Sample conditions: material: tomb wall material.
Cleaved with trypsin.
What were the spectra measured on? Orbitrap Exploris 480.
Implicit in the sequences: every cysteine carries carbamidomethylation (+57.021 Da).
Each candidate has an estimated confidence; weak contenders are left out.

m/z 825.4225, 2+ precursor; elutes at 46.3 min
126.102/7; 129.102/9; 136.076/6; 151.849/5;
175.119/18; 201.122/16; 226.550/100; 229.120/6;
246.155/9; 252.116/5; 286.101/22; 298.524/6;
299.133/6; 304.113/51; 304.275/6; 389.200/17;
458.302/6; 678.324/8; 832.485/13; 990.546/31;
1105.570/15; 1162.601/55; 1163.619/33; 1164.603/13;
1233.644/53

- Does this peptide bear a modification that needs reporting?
  None to report.

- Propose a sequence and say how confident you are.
  TSDIAGDGTTTATVLAR
Match confidence: 99%

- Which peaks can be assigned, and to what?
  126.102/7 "?"; 129.102/9 "?"; 136.076/6 "?"; 151.849/5 "?";
175.119/18 "y1"; 201.122/16 "int TV"; 226.550/100 "?"; 229.120/6 "?";
246.155/9 "y2"; 252.116/5 "?"; 286.101/22 "b3-H2O"; 298.524/6 "?";
299.133/6 "?"; 304.113/51 "b3"; 304.275/6 "?"; 389.200/17 "?";
458.302/6 "y4"; 678.324/8 "?"; 832.485/13 "y8"; 990.546/31 "y10";
1105.570/15 "y11"; 1162.601/55 "y12"; 1163.619/33 "?"; 1164.603/13 "?";
1233.644/53 "y13"

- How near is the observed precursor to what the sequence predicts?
  The m/z calculates to 825.4207, so the error is +2.2 ppm.